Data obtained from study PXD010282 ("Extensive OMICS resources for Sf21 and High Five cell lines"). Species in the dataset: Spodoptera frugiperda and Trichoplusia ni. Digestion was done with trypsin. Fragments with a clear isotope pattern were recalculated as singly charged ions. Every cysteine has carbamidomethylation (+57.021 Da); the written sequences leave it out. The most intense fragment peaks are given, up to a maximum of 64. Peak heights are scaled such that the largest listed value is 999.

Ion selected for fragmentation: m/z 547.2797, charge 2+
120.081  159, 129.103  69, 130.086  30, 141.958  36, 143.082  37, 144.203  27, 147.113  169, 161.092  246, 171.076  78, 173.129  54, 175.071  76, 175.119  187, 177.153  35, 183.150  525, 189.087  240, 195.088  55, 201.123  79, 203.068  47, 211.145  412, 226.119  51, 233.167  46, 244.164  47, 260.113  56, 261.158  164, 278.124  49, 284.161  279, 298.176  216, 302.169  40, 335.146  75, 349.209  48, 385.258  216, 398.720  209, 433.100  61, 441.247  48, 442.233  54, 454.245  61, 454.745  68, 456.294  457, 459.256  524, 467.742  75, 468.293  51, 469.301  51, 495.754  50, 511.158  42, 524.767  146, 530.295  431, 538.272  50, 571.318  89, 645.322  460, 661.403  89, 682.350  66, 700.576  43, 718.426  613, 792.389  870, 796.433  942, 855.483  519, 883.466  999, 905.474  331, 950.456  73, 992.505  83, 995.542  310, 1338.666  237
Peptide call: TSLFDAPTNK
Estimated confidence: 0.99
Mods: none | Precursor error: -0.3 ppm | Observed mass: 1092.545 Da
Peak annotations:
120.081  159 = immonium F, 129.103  69 = y1-H2O, 130.086  30 = y1-NH3, 141.958  36 = ?, 143.082  37 = ?, 144.203  27 = ?, 147.113  169 = y1, 161.092  246 = a2, 171.076  78 = b2-H2O, 173.129  54 = ?, 175.071  76 = ?, 175.119  187 = ?, 177.153  35 = ?, 183.150  525 = ?, 189.087  240 = b2, 195.088  55 = ?, 201.123  79 = ?, 203.068  47 = ?, 211.145  412 = ?, 226.119  51 = ?, 233.167  46 = ?, 244.164  47 = ?, 260.113  56 = ?, 261.158  164 = y2, 278.124  49 = ?, 284.161  279 = b3-H2O, 298.176  216 = ?, 302.169  40 = b3, 335.146  75 = ?, 349.209  48 = ?, 385.258  216 = ?, 398.720  209 = ?, 433.100  61 = ?, 441.247  48 = y4-H2O, 442.233  54 = y4-NH3, 454.245  61 = ?, 454.745  68 = ?, 456.294  457 = ?, 459.256  524 = y4, 467.742  75 = ?, 468.293  51 = ?, 469.301  51 = ?, 495.754  50 = ?, 511.158  42 = ?, 524.767  146 = ?, 530.295  431 = y5, 538.272  50 = precursor-H2O(2+), 571.318  89 = ?, 645.322  460 = y6, 661.403  89 = ?, 682.350  66 = ?, 700.576  43 = ?, 718.426  613 = ?, 792.389  870 = y7, 796.433  942 = ?, 855.483  519 = ?, 883.466  999 = ?, 905.474  331 = y8, 950.456  73 = ?, 992.505  83 = y9, 995.542  310 = ?, 1338.666  237 = ?